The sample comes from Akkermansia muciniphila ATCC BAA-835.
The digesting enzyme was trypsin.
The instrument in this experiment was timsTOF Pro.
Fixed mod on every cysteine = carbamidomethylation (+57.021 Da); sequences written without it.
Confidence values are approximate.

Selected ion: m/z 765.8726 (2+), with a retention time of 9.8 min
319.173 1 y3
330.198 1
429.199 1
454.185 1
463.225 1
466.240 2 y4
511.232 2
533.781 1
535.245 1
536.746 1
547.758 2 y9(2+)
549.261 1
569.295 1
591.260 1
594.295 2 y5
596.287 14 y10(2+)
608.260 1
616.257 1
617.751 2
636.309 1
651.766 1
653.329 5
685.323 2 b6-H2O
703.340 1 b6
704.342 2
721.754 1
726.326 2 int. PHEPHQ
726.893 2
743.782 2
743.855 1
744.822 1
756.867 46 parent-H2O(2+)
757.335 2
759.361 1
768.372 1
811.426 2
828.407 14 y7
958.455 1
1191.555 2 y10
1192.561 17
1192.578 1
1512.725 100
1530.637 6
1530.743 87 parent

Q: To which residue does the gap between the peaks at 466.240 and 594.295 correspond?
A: Measured gap 128.055 versus residue mass 128.059: a match to glutamine (Q).

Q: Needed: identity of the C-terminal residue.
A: It is arginine (R).

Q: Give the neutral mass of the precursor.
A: 1529.731 Da, found by subtracting 1.00728 from the m/z and multiplying the difference by 2.

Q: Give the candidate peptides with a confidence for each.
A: EPIPHEPHQFGSR
Confidence: 99%
Other possibilities: none

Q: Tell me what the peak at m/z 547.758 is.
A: m/z 547.758 is assigned as y9(2+), that is, the last 9 residues (HEPHQFGSR), charge 2+.

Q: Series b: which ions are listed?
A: b6.

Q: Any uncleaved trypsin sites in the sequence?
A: No missed sites.